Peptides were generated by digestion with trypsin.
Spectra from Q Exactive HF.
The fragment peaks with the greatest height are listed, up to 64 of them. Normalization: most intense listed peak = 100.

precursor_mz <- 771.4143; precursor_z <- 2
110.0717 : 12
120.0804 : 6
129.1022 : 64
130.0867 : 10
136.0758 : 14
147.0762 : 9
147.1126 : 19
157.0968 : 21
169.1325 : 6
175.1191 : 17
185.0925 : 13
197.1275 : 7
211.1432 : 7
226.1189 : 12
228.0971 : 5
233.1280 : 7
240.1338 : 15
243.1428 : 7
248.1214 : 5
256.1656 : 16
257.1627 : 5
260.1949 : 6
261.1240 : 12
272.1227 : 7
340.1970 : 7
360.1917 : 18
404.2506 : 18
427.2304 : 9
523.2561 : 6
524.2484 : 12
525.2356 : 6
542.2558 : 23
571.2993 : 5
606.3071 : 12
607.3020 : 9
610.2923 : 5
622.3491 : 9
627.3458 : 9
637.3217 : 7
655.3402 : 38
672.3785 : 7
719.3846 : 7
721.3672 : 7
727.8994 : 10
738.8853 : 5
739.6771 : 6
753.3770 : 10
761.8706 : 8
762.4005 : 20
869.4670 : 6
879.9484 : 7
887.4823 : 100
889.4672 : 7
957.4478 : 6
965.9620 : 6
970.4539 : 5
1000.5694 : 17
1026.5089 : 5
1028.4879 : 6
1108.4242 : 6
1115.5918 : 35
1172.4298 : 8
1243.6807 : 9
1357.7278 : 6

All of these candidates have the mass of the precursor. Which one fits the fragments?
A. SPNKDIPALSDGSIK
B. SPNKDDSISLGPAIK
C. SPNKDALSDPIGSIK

SPNKDIPALSDGSIK, option A.

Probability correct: 0.99
Marked peaks: 887.4823: y9 | 129.1022: y1-H2O | 655.3402: b6 | 1115.5918: y11 | 542.2558: b5 | 157.0968: a2 | 762.4005: p-H2O^2 | 147.1126: y1 | 404.2506: y4 | 1000.5694: y10 | 185.0925: b2 | 524.2484: b5-H2O | 606.3071: y6 | 727.8994: y14^2 | 130.0867: y1-NH3 | 627.3458: a6 | 622.3491: y12^2 | 1243.6807: y12 | 427.2304: b4 | 211.1432: int IP | 637.3217: b6-H2O | 340.1970: int PNK | 243.1428: int NK | 719.3846: y7 | 260.1949: y2 | 1357.7278: y13 | 869.4670: y9-H2O | 525.2356: b5-NH3